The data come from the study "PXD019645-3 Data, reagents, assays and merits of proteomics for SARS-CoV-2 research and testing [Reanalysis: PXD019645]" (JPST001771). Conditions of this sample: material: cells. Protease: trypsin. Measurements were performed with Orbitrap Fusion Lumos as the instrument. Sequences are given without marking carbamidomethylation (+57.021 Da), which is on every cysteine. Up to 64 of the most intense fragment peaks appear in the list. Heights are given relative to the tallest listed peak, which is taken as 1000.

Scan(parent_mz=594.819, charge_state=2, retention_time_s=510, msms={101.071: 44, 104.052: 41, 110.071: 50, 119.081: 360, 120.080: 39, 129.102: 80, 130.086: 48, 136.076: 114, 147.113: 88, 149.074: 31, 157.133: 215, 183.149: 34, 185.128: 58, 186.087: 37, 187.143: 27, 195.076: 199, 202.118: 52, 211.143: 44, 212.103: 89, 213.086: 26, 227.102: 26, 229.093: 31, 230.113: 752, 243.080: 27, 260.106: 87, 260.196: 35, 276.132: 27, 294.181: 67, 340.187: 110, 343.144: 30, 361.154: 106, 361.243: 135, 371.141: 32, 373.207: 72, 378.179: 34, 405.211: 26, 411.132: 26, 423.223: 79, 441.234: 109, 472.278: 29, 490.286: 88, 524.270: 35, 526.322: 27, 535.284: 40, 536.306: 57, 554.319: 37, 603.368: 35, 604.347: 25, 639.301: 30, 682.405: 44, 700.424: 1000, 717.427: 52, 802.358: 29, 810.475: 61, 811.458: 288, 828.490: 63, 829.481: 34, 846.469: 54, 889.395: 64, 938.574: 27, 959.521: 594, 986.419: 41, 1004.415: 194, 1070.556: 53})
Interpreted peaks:
m/z 101.071: imm. Q
m/z 104.052: imm. M
m/z 129.102: y1-H2O
m/z 130.086: y1-NH3
m/z 147.113: y1
m/z 183.149: internal PL-CO
m/z 202.118: a2
m/z 211.143: internal PL
m/z 212.103: b2-H2O
m/z 213.086: b2-NH3
m/z 230.113: b2
m/z 260.106: internal QM
m/z 260.196: y2
m/z 340.187: internal PLE
m/z 343.144: b3-H2O
m/z 361.154: b3
m/z 361.243: y3
m/z 441.234: internal PLET
m/z 472.278: y4-H2O
m/z 490.286: y4
m/z 535.284: y9-H2O++
m/z 554.319: internal PLETL
m/z 603.368: y5
m/z 682.405: y6-H2O
m/z 700.424: y6
m/z 810.475: y7-H2O
m/z 811.458: y7-NH3
m/z 828.490: y7
m/z 959.521: y8
m/z 1070.556: y9-NH3
Ranking:
1. TQMQPLETLK, confident
Molecular formula: C51H89N13O17S
Intensity explained: 65%
Backbone bonds with an ion: 8 of 9
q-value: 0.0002
Neutral mass: 1187.623 Da
Residues whose order the peaks leave open: T1-Q2